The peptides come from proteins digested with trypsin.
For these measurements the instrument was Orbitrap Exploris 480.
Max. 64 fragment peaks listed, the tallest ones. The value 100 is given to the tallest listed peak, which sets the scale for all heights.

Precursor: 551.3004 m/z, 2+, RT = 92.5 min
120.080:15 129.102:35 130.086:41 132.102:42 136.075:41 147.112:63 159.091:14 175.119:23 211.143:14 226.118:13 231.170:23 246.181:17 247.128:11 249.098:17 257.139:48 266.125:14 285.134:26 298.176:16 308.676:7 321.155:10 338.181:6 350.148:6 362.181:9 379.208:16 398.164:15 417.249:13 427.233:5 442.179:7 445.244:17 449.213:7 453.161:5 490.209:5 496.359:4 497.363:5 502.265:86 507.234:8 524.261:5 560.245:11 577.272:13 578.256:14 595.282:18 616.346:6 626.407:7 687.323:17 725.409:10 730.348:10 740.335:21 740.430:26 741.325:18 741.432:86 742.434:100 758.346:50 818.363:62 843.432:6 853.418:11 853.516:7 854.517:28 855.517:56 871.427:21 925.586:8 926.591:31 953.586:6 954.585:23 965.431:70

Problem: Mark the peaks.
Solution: 132.102 y1 +L | 231.170 y2 +V | 266.125 b2 +QH | 379.208 b3 +L | 595.282 b5 +SE | 758.346 b6 +Y | 871.427 b7 +L | 249.098 b2-NH3 | 362.181 b3-NH3 | 449.213 b4-NH3 | 577.272 b5-H2O | 578.256 b5-NH3 | 740.335 b6-H2O | 741.325 b6-NH3 | 853.418 b7-H2O | 730.348 a6 | 843.432 a7 | 338.181 internal-HLS | 136.075 immonium Y

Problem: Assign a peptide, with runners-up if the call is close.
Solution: QHLSEYLVL, near certain, 99%

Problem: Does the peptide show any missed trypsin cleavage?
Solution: No site was missed.